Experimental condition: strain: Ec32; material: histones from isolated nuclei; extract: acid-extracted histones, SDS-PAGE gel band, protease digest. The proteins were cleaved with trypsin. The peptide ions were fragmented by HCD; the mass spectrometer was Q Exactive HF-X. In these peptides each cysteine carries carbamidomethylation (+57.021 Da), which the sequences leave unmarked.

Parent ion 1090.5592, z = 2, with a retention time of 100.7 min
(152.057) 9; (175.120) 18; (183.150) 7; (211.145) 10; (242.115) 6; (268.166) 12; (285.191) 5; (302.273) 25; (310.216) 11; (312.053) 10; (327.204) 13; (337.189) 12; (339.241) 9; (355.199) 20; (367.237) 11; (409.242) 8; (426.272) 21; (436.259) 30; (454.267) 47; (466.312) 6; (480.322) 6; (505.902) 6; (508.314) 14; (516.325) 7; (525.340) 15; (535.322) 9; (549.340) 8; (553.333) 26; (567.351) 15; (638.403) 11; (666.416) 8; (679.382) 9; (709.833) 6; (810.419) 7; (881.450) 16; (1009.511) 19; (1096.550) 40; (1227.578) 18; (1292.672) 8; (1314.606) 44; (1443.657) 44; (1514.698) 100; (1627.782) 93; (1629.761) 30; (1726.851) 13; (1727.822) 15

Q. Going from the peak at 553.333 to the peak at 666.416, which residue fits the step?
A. The gap comes to 113.083. The residue that fits is leucine or isoleucine (L/I), residue mass 113.084.

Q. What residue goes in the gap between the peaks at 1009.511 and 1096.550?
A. The gap is 87.039, which matches serine (S), residue mass 87.032.

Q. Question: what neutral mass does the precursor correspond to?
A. 2179.104 Da, the result of (m/z minus 1.00728) times 2.

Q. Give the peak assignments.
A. y1 = 175.12, y5 = 679.38, y6 = 810.42, y7 = 881.45, y9 = 1009.51, y10 = 1096.55, y11 = 1227.58, y12 = 1314.61, y13 = 1443.66, y14 = 1514.70, y15 = 1627.78, y16 = 1726.85, b5 = 454.27, b6 = 553.33, b7 = 666.42, b5-H2O = 436.26, b6-H2O = 535.32, a5 = 426.27, a6 = 525.34, internal-PL-CO = 183.15, internal-PL = 211.15, internal-SGP = 242.12, internal-GPL = 268.17, internal-SGPL = 355.20, internal-GPLV = 367.24

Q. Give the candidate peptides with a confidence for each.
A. VSGPLVIAESMSGAAMYELVR
Confidence: very high

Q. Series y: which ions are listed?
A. y1, y5, y6, y7, y9, y10, y11, y12, y13, y14, y15 and y16.

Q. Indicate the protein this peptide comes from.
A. H(+)-transporting two-sector ATPase (Esi_0165_0035, D8LGA9), residues 21 to 41.